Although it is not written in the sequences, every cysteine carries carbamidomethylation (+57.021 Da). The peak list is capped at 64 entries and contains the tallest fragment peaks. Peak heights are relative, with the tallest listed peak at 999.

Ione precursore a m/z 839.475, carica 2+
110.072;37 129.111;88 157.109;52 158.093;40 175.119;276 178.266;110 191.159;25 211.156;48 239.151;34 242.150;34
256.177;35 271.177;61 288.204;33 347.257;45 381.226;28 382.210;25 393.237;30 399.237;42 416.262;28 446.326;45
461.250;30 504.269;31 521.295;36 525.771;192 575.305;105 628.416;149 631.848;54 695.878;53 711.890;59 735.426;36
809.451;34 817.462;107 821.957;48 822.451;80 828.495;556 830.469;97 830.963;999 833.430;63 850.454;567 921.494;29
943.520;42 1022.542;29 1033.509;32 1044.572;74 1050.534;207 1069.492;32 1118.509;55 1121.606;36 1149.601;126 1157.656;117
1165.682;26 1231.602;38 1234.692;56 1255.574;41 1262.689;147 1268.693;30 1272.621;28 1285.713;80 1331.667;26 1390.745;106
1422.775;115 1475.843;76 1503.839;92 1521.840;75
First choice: RVHQLTDAEVLQIR [99%]
Formula: C72H124N24O22
Calculated monoisotopic mass: 1676.9322 Da
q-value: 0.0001
Protein: Small ribosomal subunit protein uS13 (rpsM, Q2K9J4)
Protein positions: 44-57
Taxon: Rhizobium etli
Measured neutral mass: 1676.935 Da
Stretches of unproven order: none
Peak annotations:
110.072;37(imm(H)) 129.111;88(?) 157.109;52(y1-H2O) 158.093;40(y1-NH3) 175.119;276(y1) 178.266;110(?) 191.159;25(?) 211.156;48(?) 239.151;34(b2-NH3) 242.150;34(internal QL)
256.177;35(b2) 271.177;61(y2-NH3) 288.204;33(y2) 347.257;45(?) 381.226;28(?) 382.210;25(?) 393.237;30(b3) 399.237;42(y3-NH3) 416.262;28(y3) 446.326;45(?)
461.250;30(b8²⁺) 504.269;31(b4-NH3) 521.295;36(b4) 525.771;192(b9²⁺) 575.305;105(b10²⁺) 628.416;149(y5) 631.848;54(b11²⁺) 695.878;53(b12²⁺) 711.890;59(y12²⁺) 735.426;36(b6)
809.451;34(?) 817.462;107(?) 821.957;48(?) 822.451;80(?) 828.495;556(y7) 830.469;97(precursor-H2O²⁺) 830.963;999(precursor-NH3²⁺) 833.430;63(b7-NH3) 850.454;567(b7) 921.494;29(b8)
943.520;42(y8) 1022.542;29(a9) 1033.509;32(b9-NH3) 1044.572;74(y9) 1050.534;207(b9) 1069.492;32(?) 1118.509;55(?) 1121.606;36(a10) 1149.601;126(b10) 1157.656;117(y10)
1165.682;26(?) 1231.602;38(?) 1234.692;56(a11) 1255.574;41(?) 1262.689;147(b11) 1268.693;30(y11-NH3) 1272.621;28(?) 1285.713;80(y11) 1331.667;26(?) 1390.745;106(b12)
1422.775;115(y12) 1475.843;76(a13) 1503.839;92(b13) 1521.840;75(y13)

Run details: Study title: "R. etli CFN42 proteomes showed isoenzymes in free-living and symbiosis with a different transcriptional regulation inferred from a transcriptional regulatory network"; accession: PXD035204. Taxonomy: Rhizobium etli CFN 42. Sample details: strain: CFN42; material: free-living cells; setting: free-living culture; time: 6 h growth; medium: minimal medium with ammonium chloride and succinate. Digestion: trypsin. Measured on LTQ (HCD).